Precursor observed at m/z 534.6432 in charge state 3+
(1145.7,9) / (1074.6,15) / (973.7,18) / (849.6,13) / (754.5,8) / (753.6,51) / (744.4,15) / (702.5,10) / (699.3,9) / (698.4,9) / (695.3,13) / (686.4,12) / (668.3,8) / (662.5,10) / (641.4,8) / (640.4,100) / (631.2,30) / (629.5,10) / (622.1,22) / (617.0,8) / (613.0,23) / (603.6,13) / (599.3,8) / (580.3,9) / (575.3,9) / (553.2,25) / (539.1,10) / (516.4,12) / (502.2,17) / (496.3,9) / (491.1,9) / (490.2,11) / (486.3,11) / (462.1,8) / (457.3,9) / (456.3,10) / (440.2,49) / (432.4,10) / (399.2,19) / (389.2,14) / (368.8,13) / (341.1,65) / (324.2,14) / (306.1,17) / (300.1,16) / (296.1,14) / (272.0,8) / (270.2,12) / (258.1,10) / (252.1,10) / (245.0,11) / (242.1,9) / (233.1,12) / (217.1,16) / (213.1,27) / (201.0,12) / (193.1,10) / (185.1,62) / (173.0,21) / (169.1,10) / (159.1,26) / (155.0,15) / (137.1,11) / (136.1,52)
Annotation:
- Y immonium, 136.1
- y1, 155.0
- W immonium, 159.1
- a2, 185.1
- b2, 213.1
- y2-NH3, 324.2
- y2, 341.1
- y3, 440.2
- b10-H2O++, 516.4
- y4, 553.2
- y11++, 622.1
- y5, 640.4
- y5 iso1, 641.4
- b7-H2O, 668.3
- b7 or y12-H2O++, 686.4
- y12++, 695.3
- y6, 753.6
- y6 iso1, 754.5
- y9, 1074.6
- y10, 1145.7
Hits:
- VLFPATGYLSIVWK(+8.01) | 99%
PTMs: a heavy SILAC label on K14
Elemental formula: C74[13C]6H120N14[15N]2O18
Calculated monoisotopic mass: 1600.9109 Da
Precursor mass error: -1.9 ppm
Matched intensity: 52%
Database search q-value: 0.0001
From protein: Fatty acid synthase (FASN, P49327)
Taxon: Homo sapiens
Observed mass: 1600.908 Da
Order not shown by the fragments: V1-L2, T6-Y8

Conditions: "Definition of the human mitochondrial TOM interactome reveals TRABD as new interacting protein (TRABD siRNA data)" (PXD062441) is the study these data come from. Taxonomy: Homo sapiens. The protein sample was treated with trypsin for digestion. The spectra come from Orbitrap Ascend, and fragmentation was by HCD. The fragment scans are low resolution (about ±0.5 m/z).